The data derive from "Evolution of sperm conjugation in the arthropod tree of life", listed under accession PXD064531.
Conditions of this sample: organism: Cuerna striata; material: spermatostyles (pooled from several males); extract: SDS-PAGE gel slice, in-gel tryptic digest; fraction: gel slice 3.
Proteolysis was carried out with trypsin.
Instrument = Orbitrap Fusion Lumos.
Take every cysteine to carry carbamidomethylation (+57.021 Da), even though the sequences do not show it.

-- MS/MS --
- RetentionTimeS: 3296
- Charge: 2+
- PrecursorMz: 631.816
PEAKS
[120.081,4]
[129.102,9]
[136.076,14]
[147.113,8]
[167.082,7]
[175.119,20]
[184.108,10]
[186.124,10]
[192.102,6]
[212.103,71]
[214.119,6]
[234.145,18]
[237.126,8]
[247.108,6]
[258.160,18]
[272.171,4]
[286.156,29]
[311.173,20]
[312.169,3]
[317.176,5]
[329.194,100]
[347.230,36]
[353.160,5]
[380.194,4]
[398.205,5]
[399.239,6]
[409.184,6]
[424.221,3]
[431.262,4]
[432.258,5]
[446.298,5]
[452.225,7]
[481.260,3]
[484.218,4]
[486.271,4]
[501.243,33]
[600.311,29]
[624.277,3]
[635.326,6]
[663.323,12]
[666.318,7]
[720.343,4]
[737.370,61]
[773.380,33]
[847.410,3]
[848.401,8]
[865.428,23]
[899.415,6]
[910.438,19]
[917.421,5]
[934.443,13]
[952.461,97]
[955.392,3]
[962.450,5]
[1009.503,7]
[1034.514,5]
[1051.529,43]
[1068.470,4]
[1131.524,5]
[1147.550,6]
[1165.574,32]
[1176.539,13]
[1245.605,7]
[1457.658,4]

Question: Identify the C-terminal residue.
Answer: It is arginine (R).

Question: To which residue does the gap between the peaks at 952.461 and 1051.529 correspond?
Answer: A difference of 99.068 is observed; it matches valine (V), residue mass 99.068.

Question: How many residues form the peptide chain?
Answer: The peptide is 12 residues long.

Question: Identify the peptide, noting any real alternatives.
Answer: PNVSQHVGDGPR (0.99)

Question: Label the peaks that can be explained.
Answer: 175.119 = y1, 184.108 = a2, 186.124 = int(NV-CO), 212.103 = b2, 214.119 = int(NV), 272.171 = y2, 311.173 = b3, 312.169 = y3-NH3, 329.194 = y3, 353.160 = int(SQH), 380.194 = b4-H2O, 398.205 = b4, 409.184 = int(HVGD), 452.225 = int(VSQH), 484.218 = y5-NH3, 501.243 = y5, 600.311 = y6, 635.326 = a6, 663.323 = b6, 720.343 = y7-NH3, 737.370 = y7, 847.410 = y8-H2O, 848.401 = y8-NH3, 865.428 = y8, 917.421 = b9-NH3, 934.443 = b9, 952.461 = y9, 1051.529 = y10, 1165.574 = y11